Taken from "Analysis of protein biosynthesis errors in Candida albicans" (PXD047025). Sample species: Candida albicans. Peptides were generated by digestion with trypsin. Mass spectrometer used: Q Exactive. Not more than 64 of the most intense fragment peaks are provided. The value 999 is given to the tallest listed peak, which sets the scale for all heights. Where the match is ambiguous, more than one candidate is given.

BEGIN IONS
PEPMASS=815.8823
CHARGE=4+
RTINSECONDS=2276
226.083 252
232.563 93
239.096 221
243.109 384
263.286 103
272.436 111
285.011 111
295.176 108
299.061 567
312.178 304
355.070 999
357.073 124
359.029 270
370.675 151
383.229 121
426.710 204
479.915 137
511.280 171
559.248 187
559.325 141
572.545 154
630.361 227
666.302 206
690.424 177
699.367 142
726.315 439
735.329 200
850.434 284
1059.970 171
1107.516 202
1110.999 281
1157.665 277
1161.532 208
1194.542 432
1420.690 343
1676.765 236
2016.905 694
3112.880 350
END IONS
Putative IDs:
* NQSTQPTLATTTTNQINDHSSSSEYIEHR (confidence 0.90)
Modifications: none | Formula: C133H210N42O54 | Calculated mass: 3259.4978 Da | Matched intensity: 28% | Cleavages seen: 7 of 28 | Source protein: U4/U6-U5 snRNP complex subunit (CAALFM_C202300WA, A0A1D8PGM6) | Protein positions: 32-60 | Taxon: Candida albicans
Matched peaks: b2-NH3+ (226.083) | b2+ (243.109) | y2+ (312.178) | internal PTLA (383.229) | b5+ (559.248) | y11++ (666.302) | y9+ (1107.516) | y10+ (1194.542) | y17+ (2016.905)